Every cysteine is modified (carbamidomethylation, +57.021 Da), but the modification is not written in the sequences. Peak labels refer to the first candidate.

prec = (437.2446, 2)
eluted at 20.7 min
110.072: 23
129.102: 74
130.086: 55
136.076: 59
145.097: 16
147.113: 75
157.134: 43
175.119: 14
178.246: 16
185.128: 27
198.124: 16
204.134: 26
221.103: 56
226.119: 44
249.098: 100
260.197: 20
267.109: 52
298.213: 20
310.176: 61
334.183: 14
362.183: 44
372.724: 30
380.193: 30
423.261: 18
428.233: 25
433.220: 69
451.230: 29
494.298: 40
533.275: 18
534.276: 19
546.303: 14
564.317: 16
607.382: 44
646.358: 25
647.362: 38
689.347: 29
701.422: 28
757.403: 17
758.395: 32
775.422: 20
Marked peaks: H immonium at 110.072, y1-H2O at 129.102, y1-NH3 at 130.086, Y immonium at 136.076, y1 at 147.113, LA-CO internal at 157.134, LA internal at 185.128, b4++ at 226.119, b2-H2O at 249.098, b2 at 267.109, LAL internal at 298.213, y2 at 310.176, b3-H2O at 362.183, y6++ at 372.724, b3 at 380.193, y3 at 423.261, b4-H2O at 433.220, b4 at 451.230, y4 at 494.298, b5-H2O at 546.303, b5 at 564.317, y5 at 607.382
Match: EHLALYK (prob. 0.99)
Elemental formula: C41H64N10O11; Calculated monoisotopic mass: 872.4756 Da; Precursor error: -1.1 ppm; Matched intensity: 69%; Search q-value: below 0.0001; Precursor neutral mass: 872.475 Da; Residues the ladder does not order: none

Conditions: The sample was prepared from Moorella thermoacetica ATCC 39073. Conditions of this sample: strain: ATCC 39073. Proteins were digested with trypsin. Mass spectrometer: Orbitrap Fusion Lumos. Fragmentation method: HCD.